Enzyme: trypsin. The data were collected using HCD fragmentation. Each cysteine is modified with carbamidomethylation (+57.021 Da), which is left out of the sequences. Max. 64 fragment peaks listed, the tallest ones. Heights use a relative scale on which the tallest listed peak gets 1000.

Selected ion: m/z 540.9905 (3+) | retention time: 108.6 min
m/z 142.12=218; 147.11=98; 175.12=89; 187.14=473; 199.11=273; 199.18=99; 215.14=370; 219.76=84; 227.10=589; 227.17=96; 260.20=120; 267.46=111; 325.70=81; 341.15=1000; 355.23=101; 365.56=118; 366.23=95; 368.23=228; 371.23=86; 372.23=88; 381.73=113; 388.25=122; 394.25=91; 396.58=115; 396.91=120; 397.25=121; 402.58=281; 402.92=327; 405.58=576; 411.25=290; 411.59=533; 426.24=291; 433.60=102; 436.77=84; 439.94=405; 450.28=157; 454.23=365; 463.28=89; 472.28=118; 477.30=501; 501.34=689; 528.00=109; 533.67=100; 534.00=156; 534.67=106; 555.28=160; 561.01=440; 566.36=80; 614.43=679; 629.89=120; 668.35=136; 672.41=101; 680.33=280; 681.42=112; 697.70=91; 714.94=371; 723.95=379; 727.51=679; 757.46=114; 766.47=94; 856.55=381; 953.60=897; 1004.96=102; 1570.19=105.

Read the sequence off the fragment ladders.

Precursor record: m/z 540.9905 | charge 3+ | neutral mass 1619.950 Da.

y series, reading in from the C-terminus, initial value water plus a proton (19.018):
y1 147.11: +128.09 = K
y2 260.20: +113.09 = L/I
y3 388.25: +128.05 = Q
y4 501.34: +113.09 = L/I
y5 614.43: +113.09 = L/I
y6 727.51: +113.08 = L/I
y7 856.55: +129.04 = maybe E
y8 953.60: +97.05 = P
Going from the last y ion to the whole peptide (MH+): 667.36 = a gap (residues unknown)

b fragments, read from the N-terminus, starting with one proton (1.007):
b2 215.14: +214.13 = tentatively L/I + T, order unknown
b? 555.28: +340.14 = a gap (residues unknown)
b? 668.35: +113.07 = L/I

Partial sequence: [214.13][340.14]LP[129.04]LLLQLK. Read L as L or I.

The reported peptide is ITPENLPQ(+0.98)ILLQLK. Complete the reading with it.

214.13 Da is IT, whose residues add up to 214.132.
340.14 Da is PEN, whose residues add up to 340.138.
129.04 Da is Q(+0.98), whose residues add up to 129.043.
Its calculated mass is 1619.950 Da, and the precursor gives 1619.950.

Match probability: 0.99
Peaks accounted for: 147.11 (y1); 187.14 (a2); 215.14 (b2); 260.20 (y2); 341.15 (internal PEN); 355.23 (internal LLQ); 371.23 (y3-NH3); 388.25 (y3); 454.23 (internal PENL); 477.30 (y8(2+)); 501.34 (y4); 555.28 (b5); 566.36 (internal PQ(+0.98)ILL); 614.43 (y5); 668.35 (b6); 680.33 (internal PENLPQ(+0.98)); 727.51 (y6); 856.55 (y7); 953.60 (y8)